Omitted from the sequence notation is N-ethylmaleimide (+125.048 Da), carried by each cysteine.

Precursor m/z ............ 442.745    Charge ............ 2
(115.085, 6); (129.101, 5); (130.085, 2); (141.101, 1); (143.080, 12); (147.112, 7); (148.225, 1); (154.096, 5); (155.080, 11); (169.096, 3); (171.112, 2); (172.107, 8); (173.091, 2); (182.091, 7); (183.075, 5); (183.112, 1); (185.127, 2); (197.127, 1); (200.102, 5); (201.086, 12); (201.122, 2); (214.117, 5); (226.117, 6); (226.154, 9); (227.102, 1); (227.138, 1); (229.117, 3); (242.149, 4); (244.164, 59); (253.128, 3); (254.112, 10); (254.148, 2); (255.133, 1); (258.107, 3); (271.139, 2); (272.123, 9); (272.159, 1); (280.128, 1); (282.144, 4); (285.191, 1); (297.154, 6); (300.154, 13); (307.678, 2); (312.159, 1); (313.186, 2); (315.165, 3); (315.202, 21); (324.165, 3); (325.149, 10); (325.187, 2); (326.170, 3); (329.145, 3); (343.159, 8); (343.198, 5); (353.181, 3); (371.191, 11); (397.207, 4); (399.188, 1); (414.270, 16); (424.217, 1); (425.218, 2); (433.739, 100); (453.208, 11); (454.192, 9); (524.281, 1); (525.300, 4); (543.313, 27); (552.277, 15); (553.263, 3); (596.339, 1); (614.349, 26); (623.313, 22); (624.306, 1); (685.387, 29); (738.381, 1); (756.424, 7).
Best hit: QAAAEVAPK
Match confidence: 99%
Close rivals: none
PTMs: none | Formula: C38H65N11O13 | Calculated monoisotopic mass: 883.4763 Da | Intensity explained: 88% | Backbone bonds with an ion: 8 of 8 | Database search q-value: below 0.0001 | Measured neutral mass: 883.475 Da
Marked peaks:
115.085 internal AA-CO
129.101 y1-H2O
130.085 y1-NH3
141.101 internal AP-CO
143.080 internal AA
147.112 y1
169.096 internal AP
171.112 internal VA
172.107 a2
173.091 internal AE-CO
182.091 b2-H2O
183.075 b2-NH3
200.102 b2
201.086 internal AE
201.122 internal EV-CO
214.117 internal AAA
226.154 y2-H2O
227.138 y2-NH3
229.117 internal EV
244.164 y2
253.128 b3-H2O
254.112 b3-NH3
271.139 b3
272.123 internal AAE
272.159 y5²⁺
282.144 internal AEV-H2O
300.154 internal AEV
307.678 y6²⁺
315.202 y3
324.165 b4-H2O
325.149 b4-NH3
343.159 internal AAAE
343.198 y7²⁺
371.191 internal AAEV
397.207 internal EVAP
414.270 y4
433.739 precursor-H2O²⁺
453.208 b5-H2O
454.192 b5-NH3
525.300 y5-H2O
543.313 y5
552.277 b6-H2O
553.263 b6-NH3
596.339 y6-H2O
614.349 y6
623.313 b7-H2O
685.387 y7
738.381 b8
756.424 y8

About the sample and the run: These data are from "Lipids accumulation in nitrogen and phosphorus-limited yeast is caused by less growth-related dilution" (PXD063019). Species listed for the study: Yarrowia lipolytica and Rhodotorula toruloides. Sample details: strain: IFO0880; material: cells; method: label-free data-dependent acquisition, Orbitrap Fusion Lumos. Cleavage enzyme: trypsin. For these spectra the fragmentation method was HCD.